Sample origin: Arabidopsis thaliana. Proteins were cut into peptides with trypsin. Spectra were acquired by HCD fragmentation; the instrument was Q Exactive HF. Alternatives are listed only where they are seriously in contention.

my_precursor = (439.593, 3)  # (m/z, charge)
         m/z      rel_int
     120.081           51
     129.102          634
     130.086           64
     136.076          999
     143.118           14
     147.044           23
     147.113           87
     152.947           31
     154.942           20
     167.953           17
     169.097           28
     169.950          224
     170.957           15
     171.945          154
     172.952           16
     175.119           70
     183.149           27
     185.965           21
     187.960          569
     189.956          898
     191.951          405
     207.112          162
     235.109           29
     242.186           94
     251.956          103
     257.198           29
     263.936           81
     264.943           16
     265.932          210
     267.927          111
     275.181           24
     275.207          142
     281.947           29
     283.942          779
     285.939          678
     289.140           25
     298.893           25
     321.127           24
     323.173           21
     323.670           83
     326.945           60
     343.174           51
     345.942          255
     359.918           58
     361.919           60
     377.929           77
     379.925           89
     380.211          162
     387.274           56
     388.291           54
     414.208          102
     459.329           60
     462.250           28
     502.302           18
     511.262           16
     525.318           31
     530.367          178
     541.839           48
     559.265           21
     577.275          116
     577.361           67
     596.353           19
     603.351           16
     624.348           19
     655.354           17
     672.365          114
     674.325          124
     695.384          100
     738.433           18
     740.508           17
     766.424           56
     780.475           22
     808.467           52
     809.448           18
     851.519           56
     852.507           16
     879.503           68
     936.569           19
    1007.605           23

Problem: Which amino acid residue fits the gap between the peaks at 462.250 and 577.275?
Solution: Spacing 115.025 -> aspartate (D), residue mass 115.027.

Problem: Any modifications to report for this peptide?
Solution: No reportable modification.

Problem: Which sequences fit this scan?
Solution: YAARDPIAALKK
Confidence in the match: 99%

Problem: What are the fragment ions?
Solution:
147.113,y1
275.207,y2
388.291,y3
459.329,y4
530.367,y5
740.508,y7
541.839,y10^2
577.361,y11^2
235.109,b2
462.250,b4
577.275,b5
289.140,b5^2
674.325,b6
129.102,y1-18
130.086,y1-17
257.198,y2-18
559.265,b5-18
207.112,a2
343.174,int. ARD
414.208,int. AARD
136.076,immonium Y

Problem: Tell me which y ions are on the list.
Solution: y1, y2, y3, y4, y5, y7, y10 and y11.

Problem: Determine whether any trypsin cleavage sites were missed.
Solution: 2 missed: after R4 and K11.

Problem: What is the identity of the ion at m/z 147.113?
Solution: The annotation at m/z 147.113 is y1, which stands for the last residue (K), charge 1+.